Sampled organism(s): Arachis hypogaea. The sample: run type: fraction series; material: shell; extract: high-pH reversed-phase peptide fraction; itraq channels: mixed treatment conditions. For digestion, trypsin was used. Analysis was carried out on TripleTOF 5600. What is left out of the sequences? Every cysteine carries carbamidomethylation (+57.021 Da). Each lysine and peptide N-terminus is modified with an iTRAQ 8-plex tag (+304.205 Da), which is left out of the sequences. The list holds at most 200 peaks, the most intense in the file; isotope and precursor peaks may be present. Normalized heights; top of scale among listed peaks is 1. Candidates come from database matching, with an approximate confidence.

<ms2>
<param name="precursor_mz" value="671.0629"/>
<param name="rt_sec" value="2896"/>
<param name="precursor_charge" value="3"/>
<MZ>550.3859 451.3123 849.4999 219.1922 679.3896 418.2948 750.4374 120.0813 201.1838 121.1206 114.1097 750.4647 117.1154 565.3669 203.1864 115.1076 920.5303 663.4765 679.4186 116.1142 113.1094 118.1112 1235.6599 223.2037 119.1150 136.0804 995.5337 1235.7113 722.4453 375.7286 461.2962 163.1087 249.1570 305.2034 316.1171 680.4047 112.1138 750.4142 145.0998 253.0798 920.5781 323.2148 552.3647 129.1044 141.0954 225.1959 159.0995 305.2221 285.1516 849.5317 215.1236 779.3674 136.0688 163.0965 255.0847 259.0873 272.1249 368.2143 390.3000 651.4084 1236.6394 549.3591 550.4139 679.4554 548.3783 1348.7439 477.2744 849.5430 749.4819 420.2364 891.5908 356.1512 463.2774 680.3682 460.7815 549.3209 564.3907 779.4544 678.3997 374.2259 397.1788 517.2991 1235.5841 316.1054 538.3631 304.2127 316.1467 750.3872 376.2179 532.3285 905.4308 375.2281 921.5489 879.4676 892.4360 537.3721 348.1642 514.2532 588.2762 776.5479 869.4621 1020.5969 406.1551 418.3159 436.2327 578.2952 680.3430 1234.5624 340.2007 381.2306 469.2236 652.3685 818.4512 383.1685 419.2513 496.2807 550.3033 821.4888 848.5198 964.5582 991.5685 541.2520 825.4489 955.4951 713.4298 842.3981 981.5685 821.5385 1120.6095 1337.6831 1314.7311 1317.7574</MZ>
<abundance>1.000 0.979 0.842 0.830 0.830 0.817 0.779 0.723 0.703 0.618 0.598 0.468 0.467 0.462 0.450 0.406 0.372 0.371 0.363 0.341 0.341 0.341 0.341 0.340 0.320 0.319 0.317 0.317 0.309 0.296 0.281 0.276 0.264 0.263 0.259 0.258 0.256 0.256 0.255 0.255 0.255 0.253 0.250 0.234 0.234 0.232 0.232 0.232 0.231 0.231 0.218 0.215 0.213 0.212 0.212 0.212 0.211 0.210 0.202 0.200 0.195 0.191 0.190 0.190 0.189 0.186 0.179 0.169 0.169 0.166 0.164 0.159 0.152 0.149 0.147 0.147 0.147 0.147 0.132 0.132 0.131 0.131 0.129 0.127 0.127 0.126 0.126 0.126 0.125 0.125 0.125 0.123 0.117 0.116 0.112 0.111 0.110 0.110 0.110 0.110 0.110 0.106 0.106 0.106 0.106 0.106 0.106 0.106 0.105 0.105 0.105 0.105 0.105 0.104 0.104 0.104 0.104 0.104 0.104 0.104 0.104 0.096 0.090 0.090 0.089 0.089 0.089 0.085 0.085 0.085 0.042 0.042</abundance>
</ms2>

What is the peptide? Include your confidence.
LFNAVAAEDLIVK
Est. probability: 99%

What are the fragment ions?
451.3123 y1+, 550.3859 y2+, 663.4765 y3+, 776.5479 y4+, 891.5908 y5+, 418.2948 b1+, 565.3669 b2+, 679.4186 b3+, 750.4374 b4+, 849.4999 b5+, 991.5685 b7+, 1120.6095 b8+, 1235.6599 b9+, 1348.7439 b10+, 390.3000 a1+, 537.3721 a2+, 651.4084 a3+, 722.4453 a4+, 272.1249 int. AAE, 113.1094 reporter, 114.1097 reporter, 115.1076 reporter, 116.1142 reporter, 117.1154 reporter, 118.1112 reporter, 119.1150 reporter, 121.1206 reporter

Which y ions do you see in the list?
y1, y2, y3, y4 and y5.

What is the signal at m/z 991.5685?
For m/z 991.5685, the assignment is b7+: the first 7 residues (LFNAVAA), charge 1+.

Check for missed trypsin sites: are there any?
None present.

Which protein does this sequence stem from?
Thiamine thiazole synthase, chloroplastic (THI1, A0A445DZE5), residues 187 to 199 (not unique: other genes encoding it, 1).